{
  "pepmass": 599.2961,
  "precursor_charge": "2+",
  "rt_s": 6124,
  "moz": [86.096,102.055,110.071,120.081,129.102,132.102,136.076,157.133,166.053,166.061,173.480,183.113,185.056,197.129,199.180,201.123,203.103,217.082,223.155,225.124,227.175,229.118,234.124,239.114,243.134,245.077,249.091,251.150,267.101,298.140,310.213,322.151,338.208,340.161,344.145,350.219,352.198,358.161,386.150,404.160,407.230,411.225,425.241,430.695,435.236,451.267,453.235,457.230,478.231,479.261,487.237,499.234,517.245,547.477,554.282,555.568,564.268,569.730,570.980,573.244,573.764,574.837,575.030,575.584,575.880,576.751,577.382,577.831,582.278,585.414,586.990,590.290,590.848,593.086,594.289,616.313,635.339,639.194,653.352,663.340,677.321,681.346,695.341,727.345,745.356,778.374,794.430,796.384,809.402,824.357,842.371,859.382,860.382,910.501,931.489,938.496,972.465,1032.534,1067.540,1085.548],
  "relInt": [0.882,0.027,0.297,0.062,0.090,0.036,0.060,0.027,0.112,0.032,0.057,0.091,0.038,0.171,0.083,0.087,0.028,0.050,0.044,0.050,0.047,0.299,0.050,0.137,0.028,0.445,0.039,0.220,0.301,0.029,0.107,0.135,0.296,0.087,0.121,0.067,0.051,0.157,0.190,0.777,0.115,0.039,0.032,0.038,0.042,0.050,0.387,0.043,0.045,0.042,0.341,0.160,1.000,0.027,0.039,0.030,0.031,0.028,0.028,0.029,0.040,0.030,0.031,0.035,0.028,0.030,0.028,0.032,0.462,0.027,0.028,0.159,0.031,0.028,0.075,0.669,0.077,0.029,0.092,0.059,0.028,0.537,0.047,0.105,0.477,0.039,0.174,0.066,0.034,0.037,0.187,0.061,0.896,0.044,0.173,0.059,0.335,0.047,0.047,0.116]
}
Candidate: (-17.03)-QLLDEVLHTM(+15.99)
Confidence: 99%
Molecular formula: C52H84N12O18S; Monoisotopic mass: 1196.5747 Da; Mass error: +2.4 ppm; Matched intensity: 82%; Protein match: Mothers against decapentaplegic homolog 4 (SMAD4, Q13485); Protein positions: 534-543; Observed mass: 1196.578 Da
Annotated peaks: L/I immonium (86.096); E immonium (102.055); H immonium (110.071); y1 (166.053); a2 (197.129); internal LL-28 (199.180); internal LD-28 (201.123); y2-64 (203.103); internal DE-28 (217.082); internal LH-28 (223.155); b2 (225.124); internal LL (227.175); internal LD (229.118); internal HT (239.114); internal DE (245.077); y2-18 (249.091); internal LH (251.150); y2 (267.101); a3 (310.213); b3 (338.208); y3-64 (340.161); internal DEV (344.145); internal VLH (350.219); internal LHT (352.198); internal LDE (358.161); y3-18 (386.150); y3 (404.160); a4 (425.241); y7^2 (430.695); internal VLHT (451.267); b4 (453.235); internal LDEV (457.230); y8-18^2 (478.231); internal EVLH (479.261); y8^2 (487.237); y4-18 (499.234); y4 (517.245); a5 (554.282); b5-18 (564.268); b5 (582.278); prec-18^2 (590.290); y5 (616.313); a6 (653.352); b6-18 (663.340); b6 (681.346); y6-18 (727.345); y6 (745.356); b7 (794.430); y7-64 (796.384); y7-18 (842.371); y7 (860.382); b8 (931.489); b9 (1032.534)

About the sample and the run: Sample from Homo sapiens. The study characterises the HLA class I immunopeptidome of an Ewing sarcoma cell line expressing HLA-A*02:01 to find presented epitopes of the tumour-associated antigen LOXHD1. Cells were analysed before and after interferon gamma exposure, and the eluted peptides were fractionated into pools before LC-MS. Experimental condition: run type: fraction series; strain: SK-N-MC expressing HLA-A*02:01; material: cells; health: Ewing sarcoma; treatment: interferon gamma; dose: 100 IU/mL; time: 24 h; extract: HLA class I peptides (bb7.2 immunoprecipitation); fraction: 4. No protease digestion was performed before the peptides were measured. Peptides were fragmented with HCD and the spectra were recorded on Orbitrap Fusion.